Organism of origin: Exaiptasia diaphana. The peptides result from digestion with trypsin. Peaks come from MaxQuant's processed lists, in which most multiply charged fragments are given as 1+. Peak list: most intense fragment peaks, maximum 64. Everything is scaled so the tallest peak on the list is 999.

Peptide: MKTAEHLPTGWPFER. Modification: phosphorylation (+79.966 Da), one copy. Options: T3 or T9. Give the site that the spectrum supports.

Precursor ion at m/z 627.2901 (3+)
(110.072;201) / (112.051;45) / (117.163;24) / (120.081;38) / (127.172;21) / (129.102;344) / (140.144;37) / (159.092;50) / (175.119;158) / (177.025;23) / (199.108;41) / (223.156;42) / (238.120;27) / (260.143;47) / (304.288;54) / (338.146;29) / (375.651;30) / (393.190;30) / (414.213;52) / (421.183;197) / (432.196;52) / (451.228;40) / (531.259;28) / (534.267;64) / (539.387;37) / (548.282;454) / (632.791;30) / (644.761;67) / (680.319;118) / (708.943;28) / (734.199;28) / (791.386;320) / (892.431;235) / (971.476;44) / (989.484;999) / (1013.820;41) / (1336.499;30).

The ions y7 at 892.431 and y8 at 989.484 fit T3 and not T9. Position of the modification: T3. Written out: MKT[+79.9663]AEHLPTGWPFER.

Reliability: 99%
Peak identities: 989.48 y8; 548.28 y4; 791.39 y6; 892.43 y7; 110.07 imm(H); 175.12 y1; 680.32 b6-H3PO4; 414.21 b4-H3PO4; 159.09 imm(W); 260.14 b2; 971.48 y8-H2O; 199.11 int. PT; 451.23 y3; 120.08 imm(F); 338.15 int. AEH; 531.26 y4-NH3